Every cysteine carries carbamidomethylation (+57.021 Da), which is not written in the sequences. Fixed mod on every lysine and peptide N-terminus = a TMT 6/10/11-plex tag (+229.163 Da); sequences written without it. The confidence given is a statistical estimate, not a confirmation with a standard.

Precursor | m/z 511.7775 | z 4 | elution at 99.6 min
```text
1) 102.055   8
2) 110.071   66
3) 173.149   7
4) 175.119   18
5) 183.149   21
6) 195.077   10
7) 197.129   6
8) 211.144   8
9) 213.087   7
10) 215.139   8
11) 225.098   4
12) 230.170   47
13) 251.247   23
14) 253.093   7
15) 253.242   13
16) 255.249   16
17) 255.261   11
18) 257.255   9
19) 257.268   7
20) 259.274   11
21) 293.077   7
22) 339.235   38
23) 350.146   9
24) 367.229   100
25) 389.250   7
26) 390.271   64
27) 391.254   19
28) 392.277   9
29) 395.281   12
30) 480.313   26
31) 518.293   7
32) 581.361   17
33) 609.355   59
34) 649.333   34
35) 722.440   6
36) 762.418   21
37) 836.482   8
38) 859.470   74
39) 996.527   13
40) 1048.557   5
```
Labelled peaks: 175.119 -> y1, 389.250 -> y3, 518.293 -> y4, 649.333 -> y5, 762.418 -> y6, 859.470 -> y7, 996.527 -> y8, 367.229 -> b1, 480.313 -> b2, 609.355 -> b3, 722.440 -> b4, 836.482 -> b5, 1048.557 -> b7, 339.235 -> a1, 581.361 -> a3, 183.149 -> int. PI-CO, 197.129 -> int. TL-H2O, 211.144 -> int. PI, 213.087 -> int. PD, 215.139 -> int. TL, 225.098 -> int. DH-CO, 253.093 -> int. DH, 350.146 -> int. PDH, 102.055 -> Imm-E, 110.071 -> Imm-H, 230.170 -> cleaved tag
ID: HLEINPDHPIMETLR
Posterior probability: 0.99
Modified residues: only the fixed ones | Calculated mass: 2043.0774 Da | Error: +1.7 ppm | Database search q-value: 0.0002 | Precursor neutral mass: 2043.081 Da | Order not shown by the fragments: P6-D7, T13-L14

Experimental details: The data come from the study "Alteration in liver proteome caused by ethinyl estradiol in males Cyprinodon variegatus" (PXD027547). In terms of species, the sample is from Cyprinodon variegatus. Conditions of this sample: run type: fraction series; material: liver; sex: male; TMT mix: 5 ethinyl estradiol 100 ng/L pools and 5 solvent control (DMSO) pools; time: 7 days exposure. Proteins were proteolysed with trypsin. MS instrument: LTQ Orbitrap Elite.